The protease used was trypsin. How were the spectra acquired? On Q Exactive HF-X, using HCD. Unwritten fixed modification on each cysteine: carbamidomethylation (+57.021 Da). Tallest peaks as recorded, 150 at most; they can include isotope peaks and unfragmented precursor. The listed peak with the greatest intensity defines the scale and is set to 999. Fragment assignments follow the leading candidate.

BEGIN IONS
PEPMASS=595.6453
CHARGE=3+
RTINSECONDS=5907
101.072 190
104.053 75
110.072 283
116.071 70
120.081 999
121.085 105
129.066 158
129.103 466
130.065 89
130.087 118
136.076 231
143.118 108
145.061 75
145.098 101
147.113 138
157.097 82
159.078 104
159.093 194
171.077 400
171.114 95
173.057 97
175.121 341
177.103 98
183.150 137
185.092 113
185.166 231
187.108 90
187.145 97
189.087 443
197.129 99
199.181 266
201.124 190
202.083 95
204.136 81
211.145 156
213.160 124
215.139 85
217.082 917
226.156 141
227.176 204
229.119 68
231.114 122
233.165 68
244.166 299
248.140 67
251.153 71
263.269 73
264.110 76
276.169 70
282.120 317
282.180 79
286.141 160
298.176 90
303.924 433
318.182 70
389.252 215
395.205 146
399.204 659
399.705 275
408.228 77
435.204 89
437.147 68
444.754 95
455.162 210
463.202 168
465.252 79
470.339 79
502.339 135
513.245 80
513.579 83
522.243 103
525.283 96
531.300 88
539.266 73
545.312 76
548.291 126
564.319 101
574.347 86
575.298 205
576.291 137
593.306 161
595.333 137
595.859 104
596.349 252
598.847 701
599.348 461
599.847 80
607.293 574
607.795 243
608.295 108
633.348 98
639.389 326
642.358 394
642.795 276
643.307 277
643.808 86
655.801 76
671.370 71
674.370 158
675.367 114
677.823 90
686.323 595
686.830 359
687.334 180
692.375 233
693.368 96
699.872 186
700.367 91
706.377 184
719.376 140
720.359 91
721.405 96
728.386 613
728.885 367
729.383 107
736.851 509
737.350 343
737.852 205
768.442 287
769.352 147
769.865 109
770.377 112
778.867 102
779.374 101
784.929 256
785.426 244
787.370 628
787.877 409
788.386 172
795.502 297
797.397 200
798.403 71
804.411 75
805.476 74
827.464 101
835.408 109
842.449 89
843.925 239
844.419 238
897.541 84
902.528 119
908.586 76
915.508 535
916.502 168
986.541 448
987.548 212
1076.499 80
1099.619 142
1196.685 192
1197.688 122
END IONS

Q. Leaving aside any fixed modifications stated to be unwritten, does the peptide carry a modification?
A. No, none to report.

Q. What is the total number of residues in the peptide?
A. The peptide is 16 residues long.

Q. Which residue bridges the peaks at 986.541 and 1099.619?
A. gap=113.078; residue=leucine or isoleucine (L/I); residue mass=113.084

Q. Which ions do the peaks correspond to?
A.
  120.08 F immonium
  217.08 b2
  598.85 y10²⁺
  728.39 y13²⁺
  915.51 y7
  599.35 y10²⁺ iso1
  986.54 y8
  189.09 a2
  642.36 y11²⁺
  728.89 y13²⁺ iso1
  175.12 y1
  639.39 y5
  768.44 y6
  110.07 H immonium
  784.93 y14²⁺
  785.43 y14²⁺ iso1
  389.25 y3
  987.55 y8 iso1
  1196.69 y10
  699.87 y12²⁺
  286.14 int. DLG
  1099.62 y9
  719.38 y13-H2O²⁺
  502.34 y4
  1197.69 y10 iso1
  729.38 y13²⁺ iso2
  121.09 F immonium iso1
  633.35 y11-H2O²⁺
  298.18 int. SPL
  842.45 y15²⁺
  599.85 y10²⁺ iso2
  282.18 int. PLA
  276.17 y2

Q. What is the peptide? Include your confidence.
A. TDLGDSPLAFEHILTR, probability 0.99

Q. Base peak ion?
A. The ion observed at m/z 120.081 is F immonium. It represents the immonium ion of phenylalanine.